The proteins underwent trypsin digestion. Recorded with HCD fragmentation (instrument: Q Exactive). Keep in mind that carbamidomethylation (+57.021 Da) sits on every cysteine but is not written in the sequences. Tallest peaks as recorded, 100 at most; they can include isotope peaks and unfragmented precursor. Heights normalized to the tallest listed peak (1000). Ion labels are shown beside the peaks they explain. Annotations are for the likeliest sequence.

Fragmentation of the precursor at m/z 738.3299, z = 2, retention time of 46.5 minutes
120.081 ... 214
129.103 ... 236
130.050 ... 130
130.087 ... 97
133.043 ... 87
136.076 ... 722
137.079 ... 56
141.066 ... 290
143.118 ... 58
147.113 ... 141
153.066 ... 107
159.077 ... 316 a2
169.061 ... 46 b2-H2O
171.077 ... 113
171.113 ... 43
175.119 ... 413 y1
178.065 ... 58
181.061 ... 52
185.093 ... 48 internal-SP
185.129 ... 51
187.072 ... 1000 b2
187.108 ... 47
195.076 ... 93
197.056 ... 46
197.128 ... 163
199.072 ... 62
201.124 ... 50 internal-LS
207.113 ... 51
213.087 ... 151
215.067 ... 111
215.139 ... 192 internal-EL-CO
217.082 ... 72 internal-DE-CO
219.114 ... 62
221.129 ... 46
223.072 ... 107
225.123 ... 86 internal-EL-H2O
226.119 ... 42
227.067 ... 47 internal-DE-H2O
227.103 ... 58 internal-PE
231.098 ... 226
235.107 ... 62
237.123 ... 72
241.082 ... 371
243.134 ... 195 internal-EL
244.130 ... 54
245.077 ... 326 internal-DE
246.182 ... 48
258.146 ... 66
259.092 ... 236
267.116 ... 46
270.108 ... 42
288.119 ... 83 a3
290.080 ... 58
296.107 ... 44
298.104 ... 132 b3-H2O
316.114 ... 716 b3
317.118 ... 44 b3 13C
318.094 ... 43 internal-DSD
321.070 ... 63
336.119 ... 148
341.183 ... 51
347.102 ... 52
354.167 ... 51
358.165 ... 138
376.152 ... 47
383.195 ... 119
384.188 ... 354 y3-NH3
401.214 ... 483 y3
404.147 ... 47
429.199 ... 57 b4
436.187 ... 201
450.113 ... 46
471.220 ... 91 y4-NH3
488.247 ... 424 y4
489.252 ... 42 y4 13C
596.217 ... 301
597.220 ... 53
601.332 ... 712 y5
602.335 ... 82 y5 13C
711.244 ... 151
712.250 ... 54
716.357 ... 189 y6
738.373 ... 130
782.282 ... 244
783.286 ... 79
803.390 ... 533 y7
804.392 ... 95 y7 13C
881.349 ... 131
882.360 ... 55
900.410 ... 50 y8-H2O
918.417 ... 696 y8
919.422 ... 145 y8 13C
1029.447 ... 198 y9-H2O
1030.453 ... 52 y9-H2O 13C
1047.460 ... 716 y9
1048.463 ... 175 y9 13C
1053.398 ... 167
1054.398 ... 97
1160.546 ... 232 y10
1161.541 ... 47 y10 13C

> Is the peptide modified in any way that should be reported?
Nope.

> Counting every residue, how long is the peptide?
The peptide is 13 residues long.

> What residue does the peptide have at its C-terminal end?
R, arginine.

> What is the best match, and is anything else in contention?
ADELEDSDLSPER (confidence 0.99)

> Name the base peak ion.
The annotation at m/z 187.072 is b2, which stands for the first 2 residues (AD), charge 1+.

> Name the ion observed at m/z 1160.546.
Assignment for m/z 1160.546: y10, i.e. the last 10 residues (LEDSDLSPER), charge 1+.

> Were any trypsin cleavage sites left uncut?
No site was missed.

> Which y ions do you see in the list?
y1, y3, y4, y5, y6, y7, y8, y9 and y10.